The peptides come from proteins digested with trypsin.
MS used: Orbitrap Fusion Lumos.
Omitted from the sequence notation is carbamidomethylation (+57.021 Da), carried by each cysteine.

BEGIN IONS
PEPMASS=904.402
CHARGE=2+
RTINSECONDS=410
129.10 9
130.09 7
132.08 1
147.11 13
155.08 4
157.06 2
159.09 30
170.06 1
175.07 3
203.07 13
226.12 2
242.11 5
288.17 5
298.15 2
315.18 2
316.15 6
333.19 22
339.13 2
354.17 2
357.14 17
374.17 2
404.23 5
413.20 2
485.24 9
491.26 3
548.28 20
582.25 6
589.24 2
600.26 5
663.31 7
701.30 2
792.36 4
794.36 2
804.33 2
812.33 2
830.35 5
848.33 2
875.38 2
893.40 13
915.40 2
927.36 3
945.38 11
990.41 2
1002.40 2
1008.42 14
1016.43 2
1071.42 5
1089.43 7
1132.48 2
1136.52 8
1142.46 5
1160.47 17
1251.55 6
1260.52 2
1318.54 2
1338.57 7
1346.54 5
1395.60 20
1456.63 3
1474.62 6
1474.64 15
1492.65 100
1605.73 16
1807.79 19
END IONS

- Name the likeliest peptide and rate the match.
  SDLPGSDKDTEDGSAWK
Posterior probability: 0.99

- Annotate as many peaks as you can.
  129.10  y1-H2O
130.09  y1-NH3
147.11  y1
155.08  internal-PG
159.09  immonium W
175.07  a2
203.07  b2
242.11  internal-PGS
315.18  y2-H2O
316.15  b3
333.19  y2
357.14  internal-PGSD
404.23  y3
413.20  b4
485.24  internal-PGSDK
491.26  y4
548.28  y5
600.26  internal-PGSDKD
663.31  y6
792.36  y7
794.36  y15-H2O(2+)
875.38  y8-H2O
893.40  y8
915.40  b9
990.41  y9-H2O
1008.42  y9
1136.52  y10
1251.55  y11
1260.52  b12
1338.57  y12
1395.60  y13
1474.64  y14-H2O
1492.65  y14
1605.73  y15
1807.79  prec

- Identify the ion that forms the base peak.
  That's y14 at m/z 1492.65, in other words the last 14 residues (PGSDKDTEDGSAWK), charge 1+.

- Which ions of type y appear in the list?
  y1, y2, y3, y4, y5, y6, y7, y8, y9, y10, y11, y12, y13, y14 and y15.